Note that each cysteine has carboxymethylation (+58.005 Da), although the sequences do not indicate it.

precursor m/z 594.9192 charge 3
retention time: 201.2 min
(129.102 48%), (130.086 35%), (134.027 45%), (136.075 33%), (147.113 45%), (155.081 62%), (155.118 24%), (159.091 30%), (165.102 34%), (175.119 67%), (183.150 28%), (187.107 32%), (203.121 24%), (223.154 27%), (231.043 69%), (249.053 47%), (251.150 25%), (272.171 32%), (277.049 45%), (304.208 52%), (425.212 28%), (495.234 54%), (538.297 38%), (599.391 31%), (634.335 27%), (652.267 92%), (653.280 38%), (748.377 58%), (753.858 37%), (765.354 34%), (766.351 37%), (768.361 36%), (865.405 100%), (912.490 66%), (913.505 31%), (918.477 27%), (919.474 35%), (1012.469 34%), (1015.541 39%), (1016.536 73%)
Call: CDPPYHFPDDLSYR
Posterior probability: 0.99
Modifications: only the fixed ones; Formula: C80H107N19O26S; Calculated monoisotopic mass: 1781.7355 Da; Error: +0.1 ppm; Backbone bonds with an ion: 7 of 13; Precursor neutral mass: 1781.736 Da; Termini: one end was not made by the enzyme; Order not shown by the fragments: C1-D2, P3-H6, S12-Y13
Fragment annotation:
134.027,a1+
136.075,immonium Y
175.119,y1+
249.053,a2+
277.049,b2+
425.212,y3+
495.234,internal-PPYH
538.297,y4+
753.858,y12++
768.361,y6+
865.405,y7+
1012.469,y8+

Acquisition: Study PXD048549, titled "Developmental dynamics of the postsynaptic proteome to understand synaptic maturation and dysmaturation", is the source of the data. The study's record names Callithrix jacchus and Mus musculus. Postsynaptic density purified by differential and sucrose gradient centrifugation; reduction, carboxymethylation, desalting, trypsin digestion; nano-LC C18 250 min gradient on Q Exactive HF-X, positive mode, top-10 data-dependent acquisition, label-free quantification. Experimental condition: health: normal; time: adult; extract: postsynaptic density fraction. Digest: trypsin. The mass spectrometer used was Q Exactive HF-X, with HCD as the fragmentation method.